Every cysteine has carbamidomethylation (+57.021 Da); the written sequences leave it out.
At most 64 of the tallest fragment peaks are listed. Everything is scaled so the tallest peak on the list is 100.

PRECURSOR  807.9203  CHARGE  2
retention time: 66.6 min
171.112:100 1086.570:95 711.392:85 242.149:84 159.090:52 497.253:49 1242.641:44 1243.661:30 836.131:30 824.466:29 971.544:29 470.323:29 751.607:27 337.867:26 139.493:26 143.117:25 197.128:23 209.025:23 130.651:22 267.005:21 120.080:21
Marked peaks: 497.253: y4, 711.392: y6 +TI, 824.466: y7 +L, 971.544: y8 +F, 1086.570: y9 +D, 1242.641: y11 +GV, 171.112: b2 +VA, 242.149: b3 +A, 143.117: a2, 120.080: imm. F
Top hit: VAAMGVDFLTIHANR 0.99
Elemental formula: C71H115N21O20S
Backbone bonds with an ion: 8 of 14
Protein match: Orotidine 5'-phosphate decarboxylase (pyrF, A0A0K2GJ42)
Protein positions: 81-95
Taxon: Nitrospira moscoviensis
Measured neutral mass: 1613.826 Da

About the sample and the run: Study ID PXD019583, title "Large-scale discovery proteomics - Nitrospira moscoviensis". The sample was prepared from Nitrospira moscoviensis. Recorded for this sample: run type: fraction series; strain: M-1; genome: NZ_CP011801.1; material: cells; medium: NOB mineral salts medium with nitrite; setting: membrane bioreactor, steady state; extract: soluble protein fraction, high pH reversed-phase fractionated; fraction: high pH fraction 7. The digestion used trypsin. Which instrument? Q Exactive.